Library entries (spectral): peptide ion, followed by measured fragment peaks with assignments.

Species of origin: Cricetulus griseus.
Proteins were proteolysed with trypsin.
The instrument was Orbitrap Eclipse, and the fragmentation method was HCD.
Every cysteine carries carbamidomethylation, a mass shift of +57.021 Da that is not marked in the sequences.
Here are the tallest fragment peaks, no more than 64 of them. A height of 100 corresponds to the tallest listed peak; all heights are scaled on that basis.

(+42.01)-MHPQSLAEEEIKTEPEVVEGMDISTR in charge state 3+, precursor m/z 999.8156
<peaks>
1332.65: 100 <y12>
311.12: 53 <b2>
1344.16: 41 <y24++>
1194.51: 40 <b10>
1307.60: 37 <b11>
1562.74: 34 <y14>
833.39: 24 <b14++>
1007.48: 23 <y9>
476.28: 22 <y4>
779.37: 21 <y7>
1461.69: 16 <y13>
908.42: 16 <y8>
824.39: 15 <b14-H2O++>
994.15: 14 <prec-NH3+++>
936.43: 14 <b8>
768.87: 12 <b13++>
1106.55: 12 <y10>
759.87: 12 <b13-H2O++>
1065.47: 12 <b9>
181.62: 11
666.83: 10 <y12++>
807.38: 10 <b7>
845.92: 10 <y15++>
175.12: 10 <y1>
1002.02: 8
1690.83: 8 <y15>
1355.67: 8
763.90: 8
902.46: 7 <y16++>
917.47: 7
763.40: 6
1001.52: 6
982.47: 6
1324.62: 6
993.81: 6 <prec-H2O+++>
326.17: 6 <internal PEV>
736.35: 6 <b6>
536.23: 6 <b4>
896.44: 5 <y24+++>
1428.73: 5
714.87: 5
227.10: 5 <internal EP>
1131.55: 5 <y20++>
226.12: 5 <internal PQ>
737.86: 5
1235.60: 5 <y11>
1435.69: 5 <b12>
995.98: 5 <b17++>
1096.53: 5
819.40: 5
821.86: 4
718.33: 4
235.12: 4 <internal HP>
942.13: 4 <y25+++>
884.40: 4
936.79: 4
363.20: 4 <y3>
1261.58: 4 <b22++>
591.31: 4 <y5>
359.19: 4 <internal KTE>
1188.58: 4
966.97: 4
936.12: 4
1231.59: 4 <y22++>
</peaks>
How sure: near certain, 99%

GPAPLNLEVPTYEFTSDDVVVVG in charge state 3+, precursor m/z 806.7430
<peaks>
891.49: 100 <b9>
175.11: 44 <y2>
1056.42: 34
181.62: 27
491.21: 25 <internal PTYE>
874.47: 25 <b9-NH3>
1381.70: 24 <b13>
1155.49: 22
529.31: 22
1034.53: 21
199.14: 20
1089.60: 19 <b11>
1071.58: 16 <b11-H2O>
175.12: 15
1254.55: 15
792.43: 15 <b8>
666.38: 14 <internal PLNLEV>
171.15: 13
1252.66: 13 <b12>
643.35: 13
1065.58: 13
617.28: 12
419.14: 12 <internal TSDD>
338.21: 11
1038.41: 11
516.23: 11
467.25: 10
919.50: 10
695.36: 10
764.34: 10
716.35: 10
879.52: 10
965.46: 10
567.32: 10 <internal PLNLE>
775.40: 9 <b8-NH3>
663.38: 9 <b7>
756.44: 9
873.48: 9 <b9-H2O>
274.18: 8 <y3>
646.36: 8 <b7-NH3>
293.11: 8
615.30: 8
318.09: 8 <internal SDD>
734.24: 8
550.30: 8 <b6>
436.26: 8 <b5>
228.13: 8
663.21: 7
199.11: 7
201.12: 7
638.28: 7 <internal PTYEF>
617.39: 7
739.33: 7 <internal PTYEFT>
357.18: 7 <internal NLE>
1236.54: 7
325.19: 7 <internal PLN>
716.46: 7
518.21: 7
964.95: 6
774.41: 6 <b8-H2O>
181.63: 6
1529.77: 6
358.16: 6
226.12: 6 <b3>
</peaks>
How sure: near certain, 99%